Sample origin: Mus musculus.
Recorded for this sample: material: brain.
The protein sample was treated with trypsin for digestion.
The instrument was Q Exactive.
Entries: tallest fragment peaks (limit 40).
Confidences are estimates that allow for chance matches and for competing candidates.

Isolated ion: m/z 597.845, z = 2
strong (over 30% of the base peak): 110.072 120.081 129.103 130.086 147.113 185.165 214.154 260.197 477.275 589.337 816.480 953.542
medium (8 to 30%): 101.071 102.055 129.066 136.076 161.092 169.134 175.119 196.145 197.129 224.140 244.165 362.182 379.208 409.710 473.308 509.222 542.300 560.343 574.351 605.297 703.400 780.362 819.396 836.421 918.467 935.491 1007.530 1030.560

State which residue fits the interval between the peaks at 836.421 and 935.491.
It works out to 99.070, which fits valine (V) (residue mass 99.068).

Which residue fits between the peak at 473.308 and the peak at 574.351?
gap=101.043; residue=threonine (T); residue mass=101.048

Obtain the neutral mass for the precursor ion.
1193.675 Da, from (m/z − 1.00728) × 2.

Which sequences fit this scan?
QLHLETNVLK (confidence 99%)

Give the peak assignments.
* 101.071 = a1
* 102.055 = E immonium
* 110.072 = H immonium
* 129.103 = y1-H2O
* 130.086 = y1-NH3
* 147.113 = y1
* 214.154 = a2
* 224.140 = b2-H2O
* 260.197 = y2
* 362.182 = b3-NH3
* 379.208 = b3
* 409.710 = b7-H2O^2
* 473.308 = y4
* 477.275 = y8^2
* 574.351 = y5
* 589.337 = precursor-NH3^2
* 703.400 = y6
* 816.480 = y7
* 819.396 = b7-NH3
* 836.421 = b7
* 918.467 = b8-NH3
* 935.491 = b8
* 953.542 = y8
* 1030.560 = b9-H2O

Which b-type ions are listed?
b3, b7 and b8.

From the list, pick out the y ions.
y1, y2, y4, y5, y6, y7 and y8.

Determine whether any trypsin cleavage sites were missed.
No, none.

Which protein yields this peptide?
A-kinase anchor protein SPHKAP (Sphkap, Q6NSW3), residues 187 to 196.